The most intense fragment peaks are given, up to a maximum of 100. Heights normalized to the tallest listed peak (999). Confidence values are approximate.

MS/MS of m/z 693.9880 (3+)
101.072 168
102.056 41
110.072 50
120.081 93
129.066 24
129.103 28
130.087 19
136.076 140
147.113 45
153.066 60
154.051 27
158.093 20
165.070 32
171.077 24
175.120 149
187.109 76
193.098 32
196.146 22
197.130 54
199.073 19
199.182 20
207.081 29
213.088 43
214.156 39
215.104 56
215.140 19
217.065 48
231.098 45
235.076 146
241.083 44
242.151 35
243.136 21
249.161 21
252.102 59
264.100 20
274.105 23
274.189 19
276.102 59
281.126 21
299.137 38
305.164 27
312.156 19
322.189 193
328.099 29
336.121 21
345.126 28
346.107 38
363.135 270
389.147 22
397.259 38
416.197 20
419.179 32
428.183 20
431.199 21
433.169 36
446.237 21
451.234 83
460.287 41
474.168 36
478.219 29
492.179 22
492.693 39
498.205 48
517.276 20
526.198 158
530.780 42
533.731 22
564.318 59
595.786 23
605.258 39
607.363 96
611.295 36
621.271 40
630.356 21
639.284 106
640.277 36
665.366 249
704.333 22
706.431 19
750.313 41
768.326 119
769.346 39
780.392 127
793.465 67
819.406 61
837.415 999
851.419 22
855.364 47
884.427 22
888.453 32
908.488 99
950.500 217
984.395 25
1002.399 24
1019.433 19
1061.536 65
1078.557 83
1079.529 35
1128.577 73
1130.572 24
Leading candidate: M[Oxidation]SQYLESM[Oxidation]QIGDTIEFR
Posterior probability: 99%
Calculated monoisotopic mass: 2078.9289 Da | Intensity explained: 69% | Bonds covered: 15 of 16 | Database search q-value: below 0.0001 | Protein's organism: Homo sapiens | Precursor neutral mass: 2078.942 Da
Peak identities: 101.072 is imm. Q; 102.056 is imm. E; 120.081 is imm. F; 136.076 is imm. Y; 158.093 is y1-NH3; 171.077 is b2-CH4SO; 175.120 is y1; 197.130 is internal-TI-H2O; 207.081 is a2; 214.156 is internal-QI-CO; 215.140 is internal-TI; 217.065 is b2-H2O; 235.076 is b2; 242.151 is internal-QI; 243.136 is internal-LE; 274.105 is internal-GDT; 276.102 is internal-M[Oxidation]Q; 299.137 is b3-CH4SO; 305.164 is y2-NH3; 322.189 is y2; 345.126 is b3-H2O; 346.107 is b3-NH3; 363.135 is b3; 451.234 is y3; 492.179 is internal-ESM[Oxidation]Q; 498.205 is a4; 526.198 is b4; 530.780 is y9-H2O++; 564.318 is y4; 621.271 is b5-H2O; 639.284 is b5; 665.366 is y5; 704.333 is b6-CH4SO; 750.313 is b6-H2O; 768.326 is b6; 780.392 is y6; 819.406 is y7-H2O; 837.415 is y7; 855.364 is b7; 950.500 is y8; 984.395 is b8-H2O; 1002.399 is b8; 1061.536 is y9-NH3; 1078.557 is y9

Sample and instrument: The sample material stems from Homo sapiens. Cells lysed in 4% SDS, reduced/alkylated, acetone-precipitated, LysC/trypsin digested, SDB-RPS StageTip cleanup; 120-min gradient on 50-cm C18 column, nanoLC 1200 coupled to Q Exactive HF-X, data-dependent top-15, label-free quantification. Conditions of this sample: strain: U-2 OS; material: cells. Protease used: trypsin. MS2 fragmentation method: HCD.